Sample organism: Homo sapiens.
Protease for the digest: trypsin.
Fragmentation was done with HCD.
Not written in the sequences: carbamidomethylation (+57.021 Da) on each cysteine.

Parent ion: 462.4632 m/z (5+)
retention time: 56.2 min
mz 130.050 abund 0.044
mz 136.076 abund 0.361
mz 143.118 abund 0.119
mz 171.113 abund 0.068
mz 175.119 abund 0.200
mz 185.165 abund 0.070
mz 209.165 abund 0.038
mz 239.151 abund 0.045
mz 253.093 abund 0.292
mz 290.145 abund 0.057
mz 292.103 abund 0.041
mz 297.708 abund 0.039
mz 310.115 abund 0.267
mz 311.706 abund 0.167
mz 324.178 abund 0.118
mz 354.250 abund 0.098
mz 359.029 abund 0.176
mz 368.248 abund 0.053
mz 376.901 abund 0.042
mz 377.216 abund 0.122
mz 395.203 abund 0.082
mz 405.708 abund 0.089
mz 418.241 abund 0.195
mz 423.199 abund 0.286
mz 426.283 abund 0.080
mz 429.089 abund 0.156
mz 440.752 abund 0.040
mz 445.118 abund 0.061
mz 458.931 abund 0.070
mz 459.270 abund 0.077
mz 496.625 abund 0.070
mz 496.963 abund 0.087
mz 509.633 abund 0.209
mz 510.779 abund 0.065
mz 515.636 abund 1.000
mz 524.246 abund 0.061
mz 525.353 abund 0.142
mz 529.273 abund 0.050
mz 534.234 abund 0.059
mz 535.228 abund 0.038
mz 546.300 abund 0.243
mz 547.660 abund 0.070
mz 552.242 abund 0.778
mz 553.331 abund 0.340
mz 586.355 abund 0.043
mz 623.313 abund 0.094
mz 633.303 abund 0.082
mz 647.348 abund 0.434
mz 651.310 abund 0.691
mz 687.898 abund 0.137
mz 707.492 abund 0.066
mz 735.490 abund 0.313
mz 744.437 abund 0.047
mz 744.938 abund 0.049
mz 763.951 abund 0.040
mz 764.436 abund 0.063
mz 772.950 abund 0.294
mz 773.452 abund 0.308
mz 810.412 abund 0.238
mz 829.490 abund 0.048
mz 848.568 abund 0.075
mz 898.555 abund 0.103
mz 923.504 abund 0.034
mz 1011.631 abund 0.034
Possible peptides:
#1 DHGLEVLGLVRVPLYTQKDR - near certain
Intensity explained: 77%; Cleavages seen: 16 of 19; Source protein: Tudor-interacting repair regulator protein (NUDT16L1, Q9BRJ7); Organism: Homo sapiens; Precursor neutral mass: 2307.280 Da
Interpreted peaks:
y(1): 175.12
y(2): 290.15
y(3): 418.24
y(4): 546.30
y(5): 647.35
y(5)++: 324.18
y(6): 810.41
y(6)++: 405.71
y(7): 923.50
y(8)++: 510.78
y(11)++: 687.90
y(11)+++: 458.93
y(12)++: 744.44
y(12)+++: 496.63
y(13)++: 772.95
y(13)+++: 515.64
y(14)++: 829.49
y(14)+++: 553.33
y(15)+++: 586.36
b(2): 253.09
b(3): 310.12
b(4): 423.20
b(5): 552.24
b(6): 651.31
y(4)-NH3: 529.27
y(13)-H2O++: 763.95
y(13)-NH3++: 764.44
b(3)-H2O: 292.10
b(5)-H2O: 534.23
b(6)-H2O: 633.30
a(4): 395.20
a(5): 524.25
a(6): 623.31
int GL-CO: 143.12
int GL: 171.11
int GLVR: 426.28
immonium Y: 136.08
y(12)+++ isotope: 496.96
y(12)++ isotope: 744.94
y(13)++ isotope: 773.45